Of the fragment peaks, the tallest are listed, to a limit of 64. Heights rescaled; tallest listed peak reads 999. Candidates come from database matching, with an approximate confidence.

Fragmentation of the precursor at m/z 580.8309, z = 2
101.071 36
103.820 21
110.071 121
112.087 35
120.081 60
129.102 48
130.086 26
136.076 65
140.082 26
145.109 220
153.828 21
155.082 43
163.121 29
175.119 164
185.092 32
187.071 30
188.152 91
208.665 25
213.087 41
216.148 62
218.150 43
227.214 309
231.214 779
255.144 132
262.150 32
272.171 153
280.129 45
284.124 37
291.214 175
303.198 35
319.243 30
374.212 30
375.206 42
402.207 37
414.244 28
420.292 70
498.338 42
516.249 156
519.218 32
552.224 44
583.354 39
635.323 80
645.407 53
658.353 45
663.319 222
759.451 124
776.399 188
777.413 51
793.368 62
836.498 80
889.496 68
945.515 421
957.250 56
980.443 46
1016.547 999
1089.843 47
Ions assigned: 175.119 y1 +R | 272.171 y2 +P | 498.338 y4 +LI | 645.407 y5 +F | 759.451 y6 +N | 945.515 y8 +GE | 216.148 b1 +[iTRAQ4plex]-A | 402.207 b3 +GE | 516.249 b4 +N | 663.319 b5 +F | 776.399 b6 +L | 889.496 b7 +I | 255.144 y2-NH3 | 188.152 a1 | 374.212 a3 | 635.323 a5 | 112.087 immonium R-NH3 | 120.081 immonium F | 145.109 tag ion
Proposed sequence: [iTRAQ4plex]-AGENFLIPR - high, 99%
Mods: an iTRAQ 4-plex tag on the N-terminus; Formula: C50[13C]3H85N14[15N]O14; Calculated monoisotopic mass: 1159.6471 Da; Mass error: +0.1 ppm; Explained intensity: 39%; Cleavages seen: 7 of 8; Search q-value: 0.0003

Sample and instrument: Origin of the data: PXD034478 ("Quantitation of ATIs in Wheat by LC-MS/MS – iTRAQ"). Species listed for the study: Triticum aestivum and Triticum turgidum subsp. durum. Sample conditions: material: wholemeal flour (grain); extract: total extractable protein (50% 1-propanol, Tris-HCl, DTT), tryptic peptides; itraq mix: control cultivar (114, 116) and ATI-silenced line (115, 117). Digested with trypsin. Which instrument? Q Exactive HF.